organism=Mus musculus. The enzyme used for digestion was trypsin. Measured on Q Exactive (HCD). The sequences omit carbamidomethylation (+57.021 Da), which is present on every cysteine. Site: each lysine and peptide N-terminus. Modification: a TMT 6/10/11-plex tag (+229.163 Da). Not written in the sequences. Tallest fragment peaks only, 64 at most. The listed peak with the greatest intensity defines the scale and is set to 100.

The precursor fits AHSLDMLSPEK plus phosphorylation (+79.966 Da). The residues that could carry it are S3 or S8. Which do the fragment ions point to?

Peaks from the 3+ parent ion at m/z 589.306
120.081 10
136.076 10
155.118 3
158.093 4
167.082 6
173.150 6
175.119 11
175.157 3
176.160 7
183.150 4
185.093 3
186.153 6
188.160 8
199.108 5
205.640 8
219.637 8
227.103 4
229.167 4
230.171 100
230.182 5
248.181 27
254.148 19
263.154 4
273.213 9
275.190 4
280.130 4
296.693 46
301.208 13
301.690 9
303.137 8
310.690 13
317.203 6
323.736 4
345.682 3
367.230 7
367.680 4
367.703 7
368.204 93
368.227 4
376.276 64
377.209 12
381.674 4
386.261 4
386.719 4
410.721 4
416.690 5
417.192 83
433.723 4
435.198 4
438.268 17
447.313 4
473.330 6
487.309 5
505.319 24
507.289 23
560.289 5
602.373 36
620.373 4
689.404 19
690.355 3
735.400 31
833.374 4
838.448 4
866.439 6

Localized to S3: AHS(+79.97)LDMLSPEK. ion(s): b3^2 at 303.137, b5^2 at 417.192 and y4 at 689.404 | fits: S3 | does not fit: S8.

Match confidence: 99%
Assigned peaks: 230.171 (intact tag); 368.204 (b5-98^2); 417.192 (b5^2); 376.276 (y1); 602.373 (y3); 735.400 (b5-98); 505.319 (y2); 507.289 (b3-98); 689.404 (y4); 254.148 (b3-98^2); 438.268 (b2); 301.208 (b1); 310.690 (b4-98^2); 273.213 (a1); 301.690 (y3^2); 303.137 (b3^2); 219.637 (b2^2); 866.439 (b6-98); 167.082 (internal-SP-18); 487.309 (y2-18); 199.108 (internal-PE-28); 227.103 (internal-PE); 433.723 (b6-98^2); 620.373 (b4-98); 833.374 (b5); 185.093 (internal-SP)